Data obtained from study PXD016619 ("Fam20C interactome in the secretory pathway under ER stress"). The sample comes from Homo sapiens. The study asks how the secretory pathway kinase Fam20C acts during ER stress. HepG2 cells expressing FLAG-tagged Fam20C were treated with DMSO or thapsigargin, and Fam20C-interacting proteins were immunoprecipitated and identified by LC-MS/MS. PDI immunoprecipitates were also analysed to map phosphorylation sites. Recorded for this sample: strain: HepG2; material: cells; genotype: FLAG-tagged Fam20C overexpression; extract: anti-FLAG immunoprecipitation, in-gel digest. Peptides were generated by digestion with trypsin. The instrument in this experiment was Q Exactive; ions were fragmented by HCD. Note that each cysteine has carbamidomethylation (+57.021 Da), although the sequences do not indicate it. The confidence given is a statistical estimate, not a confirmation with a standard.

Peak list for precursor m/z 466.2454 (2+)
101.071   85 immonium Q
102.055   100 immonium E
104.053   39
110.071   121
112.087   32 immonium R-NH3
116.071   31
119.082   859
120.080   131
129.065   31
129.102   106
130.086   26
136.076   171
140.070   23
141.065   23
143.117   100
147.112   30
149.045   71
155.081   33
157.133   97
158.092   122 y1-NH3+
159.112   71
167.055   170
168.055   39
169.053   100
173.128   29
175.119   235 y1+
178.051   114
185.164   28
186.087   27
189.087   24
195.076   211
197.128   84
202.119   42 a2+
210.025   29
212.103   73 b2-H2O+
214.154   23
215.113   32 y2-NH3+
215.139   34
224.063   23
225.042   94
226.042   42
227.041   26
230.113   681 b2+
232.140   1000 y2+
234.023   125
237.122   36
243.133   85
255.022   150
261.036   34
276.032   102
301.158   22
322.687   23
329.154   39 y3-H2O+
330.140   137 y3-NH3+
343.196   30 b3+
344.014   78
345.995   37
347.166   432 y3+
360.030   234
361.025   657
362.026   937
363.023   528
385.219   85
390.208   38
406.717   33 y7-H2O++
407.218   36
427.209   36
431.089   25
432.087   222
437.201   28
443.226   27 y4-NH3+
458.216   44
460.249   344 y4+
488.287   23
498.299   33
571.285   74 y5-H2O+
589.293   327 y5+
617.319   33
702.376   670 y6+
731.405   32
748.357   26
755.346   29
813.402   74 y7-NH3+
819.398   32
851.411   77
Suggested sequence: TQLEIN(deam)GR, probability 0.99
Modifications: deamidation on N6
Chemical formula: C38H66N12O15
Monoisotopic mass: 930.4771 Da
Bonds covered: 6 of 7
Observed mass: 930.476 Da
Stretches of unproven order: T1-Q2